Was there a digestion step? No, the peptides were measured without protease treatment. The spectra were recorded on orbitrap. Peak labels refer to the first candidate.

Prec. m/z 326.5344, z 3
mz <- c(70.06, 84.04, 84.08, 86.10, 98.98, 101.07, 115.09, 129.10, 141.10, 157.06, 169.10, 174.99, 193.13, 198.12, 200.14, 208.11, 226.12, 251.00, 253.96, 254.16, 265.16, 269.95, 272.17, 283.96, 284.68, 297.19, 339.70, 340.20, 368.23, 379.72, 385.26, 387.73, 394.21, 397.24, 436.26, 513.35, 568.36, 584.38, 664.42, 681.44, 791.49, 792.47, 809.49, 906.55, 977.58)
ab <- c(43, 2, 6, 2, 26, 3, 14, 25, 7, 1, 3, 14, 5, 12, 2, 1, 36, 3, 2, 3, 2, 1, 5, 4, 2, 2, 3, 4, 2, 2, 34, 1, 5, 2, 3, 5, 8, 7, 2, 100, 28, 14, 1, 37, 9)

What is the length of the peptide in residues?
9 residues in total.

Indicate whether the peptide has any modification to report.
No, there is none to report.

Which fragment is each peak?
70.06 Imm-P, 84.04 Imm-Q-17, 84.08 Imm-K-17, 86.10 Imm-L/I, 101.07 Imm-Q, 141.10 a2, 169.10 b2, 193.13 y3^2, 198.12 int(PQ-28), 200.14 int(AK), 226.12 int(PQ), 254.16 int(PR), 297.19 int(PAK), 368.23 y3-17, 385.26 y3, 394.21 b4, 513.35 y4, 584.38 y5, 664.42 y6-17, 681.44 y6, 792.47 y7-17, 809.49 y7, 906.55 y8, 977.58 prec

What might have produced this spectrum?
APQPAKPRL
Posterior probability: 99%
Also possible: nothing close

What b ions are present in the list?
b2 and b4.

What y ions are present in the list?
y3, y4, y5, y6, y7 and y8.

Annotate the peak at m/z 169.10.
At m/z 169.10: b2, corresponding to the first 2 residues (AP), charge 1+.

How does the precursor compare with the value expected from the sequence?
The computed m/z is 326.5345; the error is therefore -0.4 ppm.